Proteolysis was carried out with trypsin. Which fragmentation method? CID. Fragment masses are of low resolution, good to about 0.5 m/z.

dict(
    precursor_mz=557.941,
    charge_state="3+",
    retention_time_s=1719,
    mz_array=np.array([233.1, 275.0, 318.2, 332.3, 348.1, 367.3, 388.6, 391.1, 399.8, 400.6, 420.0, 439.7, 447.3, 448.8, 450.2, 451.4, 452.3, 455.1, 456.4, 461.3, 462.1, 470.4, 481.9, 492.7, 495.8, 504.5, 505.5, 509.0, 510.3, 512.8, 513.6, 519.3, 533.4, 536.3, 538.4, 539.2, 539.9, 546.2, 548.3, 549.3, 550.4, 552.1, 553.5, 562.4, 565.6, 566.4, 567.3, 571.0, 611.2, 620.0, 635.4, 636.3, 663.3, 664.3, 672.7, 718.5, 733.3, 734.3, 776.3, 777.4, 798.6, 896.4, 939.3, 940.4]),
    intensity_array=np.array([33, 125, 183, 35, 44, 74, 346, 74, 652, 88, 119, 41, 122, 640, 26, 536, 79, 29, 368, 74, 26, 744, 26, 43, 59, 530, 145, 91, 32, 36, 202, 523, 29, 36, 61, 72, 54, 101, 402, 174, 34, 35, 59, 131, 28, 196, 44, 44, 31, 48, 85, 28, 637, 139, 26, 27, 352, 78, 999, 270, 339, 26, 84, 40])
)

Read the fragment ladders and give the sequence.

Precursor m/z 557.941, charge 3+, neutral mass 1670.801 Da.

y ladder, starting at 19.018 for water plus a proton, read from the C-terminus:
y1 451.4: +432.4 = K(+304.21)
y2 566.4: +115.0 = D
y 733.3: +166.9 = a gap (residues unknown)
y 896.4: +163.1 = Y
Delta mass, final y ion to intact peptide (MH+): 775.4 = a gap (residues unknown)

b series (read from the N-terminus; start 1.007, a proton):
b1 420.0: +419.0 = D with the terminal +304.21
b2 548.3: +128.3 = Q
b3 663.3: +115.0 = D
b4 776.3: +113.0 = L/I
b5 939.3: +163.0 = Y
Last b -> MH+ - H2O (whole peptide): 714.5 = a gap (residues unknown)

Combined: [+304.2071]-DQDLY<166.9>DK[+304.2071]. These steps give only the mass of each gap. Leu and Ile weigh the same, so both are written L.

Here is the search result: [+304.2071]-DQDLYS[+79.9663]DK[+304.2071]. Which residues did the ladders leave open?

S[+79.9663] weighs 166.998, for the gap of 166.9.
Calculated mass 1670.805 Da; observed 1670.801 Da.

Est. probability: 99%
Explained peaks: 318.2 y3-H3PO4++, 388.6 b4++, 399.8 y4-H3PO4++, 420.0 b1+, 448.8 y4++, 451.4 y1+, 452.3 y1+ M+1, 456.4 y5-H3PO4++, 470.4 b5++, 513.6 y6-H3PO4++, 548.3 b2+, 549.3 b2+ M+1, 562.4 b7-H3PO4++, 566.4 y2+, 567.3 y2+ M+1, 611.2 b7++, 635.4 y3-H3PO4+ or a3+, 663.3 b3+, 664.3 b3+ M+1, 733.3 y3+, 734.3 y3+ M+1, 776.3 b4+, 777.4 b4+ M+1, 896.4 y4+, 939.3 b5+, 940.4 b5+ M+1